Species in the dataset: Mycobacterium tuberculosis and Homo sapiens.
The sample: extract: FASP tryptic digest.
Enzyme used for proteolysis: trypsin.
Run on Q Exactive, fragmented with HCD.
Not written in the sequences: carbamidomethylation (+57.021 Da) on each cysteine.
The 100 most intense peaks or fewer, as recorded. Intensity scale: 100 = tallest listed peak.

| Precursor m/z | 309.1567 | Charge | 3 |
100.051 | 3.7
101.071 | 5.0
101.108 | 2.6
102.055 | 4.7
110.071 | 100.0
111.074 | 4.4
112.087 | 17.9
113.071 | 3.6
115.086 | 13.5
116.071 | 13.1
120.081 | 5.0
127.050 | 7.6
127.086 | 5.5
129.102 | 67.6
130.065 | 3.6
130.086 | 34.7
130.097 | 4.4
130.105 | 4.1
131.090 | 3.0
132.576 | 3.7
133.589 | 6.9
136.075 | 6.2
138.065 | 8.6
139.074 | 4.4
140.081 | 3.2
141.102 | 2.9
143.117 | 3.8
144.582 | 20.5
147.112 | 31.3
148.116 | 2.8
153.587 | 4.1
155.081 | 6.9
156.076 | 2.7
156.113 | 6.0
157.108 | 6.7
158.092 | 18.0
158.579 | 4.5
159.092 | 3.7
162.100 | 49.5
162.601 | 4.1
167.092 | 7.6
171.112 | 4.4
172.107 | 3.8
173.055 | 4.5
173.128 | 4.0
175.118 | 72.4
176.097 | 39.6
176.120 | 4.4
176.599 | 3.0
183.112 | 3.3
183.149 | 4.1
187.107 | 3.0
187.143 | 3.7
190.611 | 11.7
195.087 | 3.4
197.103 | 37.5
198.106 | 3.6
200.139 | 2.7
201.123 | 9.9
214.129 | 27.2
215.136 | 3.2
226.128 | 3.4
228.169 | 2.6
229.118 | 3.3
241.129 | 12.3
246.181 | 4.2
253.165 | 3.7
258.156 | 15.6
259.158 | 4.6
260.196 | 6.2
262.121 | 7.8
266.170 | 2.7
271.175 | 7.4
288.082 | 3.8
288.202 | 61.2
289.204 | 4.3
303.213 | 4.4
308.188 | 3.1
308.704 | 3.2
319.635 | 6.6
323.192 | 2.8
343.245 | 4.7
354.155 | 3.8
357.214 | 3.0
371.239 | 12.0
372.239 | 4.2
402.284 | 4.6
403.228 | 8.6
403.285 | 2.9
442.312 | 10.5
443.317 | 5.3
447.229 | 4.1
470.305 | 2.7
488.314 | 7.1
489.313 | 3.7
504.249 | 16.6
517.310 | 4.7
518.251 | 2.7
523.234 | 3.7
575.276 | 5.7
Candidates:
1) GRHGDDLR, probability 99%
Formula: C36H60N16O13
Monoisotopic mass: 924.4526 Da
Error: -4.6 ppm
Backbone bonds with an ion: 6 of 7
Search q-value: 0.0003
Observed mass: 924.448 Da
Cleavage: one end was not made by the enzyme
Peak assignments:
imm. H 110.071
imm. H iso1 111.074
imm. R-NH3 112.087
y_1-H2O 157.108
y_1-NH3 158.092
b_3-H2O++ 167.092
int GD 173.055
y_1 175.118
b_3++ 176.097
y_1 iso1 176.120
b_3++ iso1 176.599
int HG 195.087
b_2-NH3 197.103
b_2-NH3 iso1 198.106
int DL-CO 201.123
b_2 214.129
int DL 229.118
b_5++ 262.121
y_2-NH3 271.175
int GDD 288.082
y_2 288.202
y_2 iso1 289.204
b_6++ 319.635
a_3 323.192
y_3 403.228
y_4 518.251
b_5 523.234
y_5 575.276